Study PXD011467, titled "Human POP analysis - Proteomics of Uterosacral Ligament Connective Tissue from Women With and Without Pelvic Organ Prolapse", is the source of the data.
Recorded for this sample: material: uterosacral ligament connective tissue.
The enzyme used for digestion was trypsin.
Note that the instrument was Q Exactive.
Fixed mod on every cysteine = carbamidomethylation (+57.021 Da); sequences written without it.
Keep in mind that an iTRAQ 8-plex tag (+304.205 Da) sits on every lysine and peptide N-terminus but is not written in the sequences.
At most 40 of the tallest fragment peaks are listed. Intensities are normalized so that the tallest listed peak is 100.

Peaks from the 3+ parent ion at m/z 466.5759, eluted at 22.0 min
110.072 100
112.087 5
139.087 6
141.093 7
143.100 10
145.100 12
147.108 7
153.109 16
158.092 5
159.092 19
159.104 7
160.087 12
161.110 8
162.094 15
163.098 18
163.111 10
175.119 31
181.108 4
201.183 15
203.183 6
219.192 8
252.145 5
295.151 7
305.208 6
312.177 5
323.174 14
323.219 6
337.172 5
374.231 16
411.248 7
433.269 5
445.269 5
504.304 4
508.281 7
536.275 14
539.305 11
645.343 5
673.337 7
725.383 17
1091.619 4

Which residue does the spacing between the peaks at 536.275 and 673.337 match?
The gap equals 137.062 and corresponds to histidine (H), which has a residue mass of 137.059.

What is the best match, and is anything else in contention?
CAHWQVHR [firm]

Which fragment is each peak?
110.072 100 imm(H)
112.087 5 imm(R-NH3)
139.087 6 ?
141.093 7 ?
143.100 10 ?
145.100 12 ?
147.108 7 ?
153.109 16 ?
158.092 5 y1-NH3
159.092 19 imm(W)
159.104 7 ?
160.087 12 ?
161.110 8 ?
162.094 15 ?
163.098 18 ?
163.111 10 ?
175.119 31 y1
181.108 4 ?
201.183 15 ?
203.183 6 ?
219.192 8 ?
252.145 5 ?
295.151 7 y2-NH3
305.208 6 ?
312.177 5 y2
323.174 14 ?
323.219 6 ?
337.172 5 b3++
374.231 16 ?
411.248 7 y3
433.269 5 ?
445.269 5 ?
504.304 4 ?
508.281 7 a2
536.275 14 b2
539.305 11 y4
645.343 5 a3
673.337 7 b3
725.383 17 y5
1091.619 4 ?

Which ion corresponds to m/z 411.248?
m/z 411.248 is assigned as y3, that is, the last 3 residues (VHR), charge 1+.

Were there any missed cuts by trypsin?
It has none.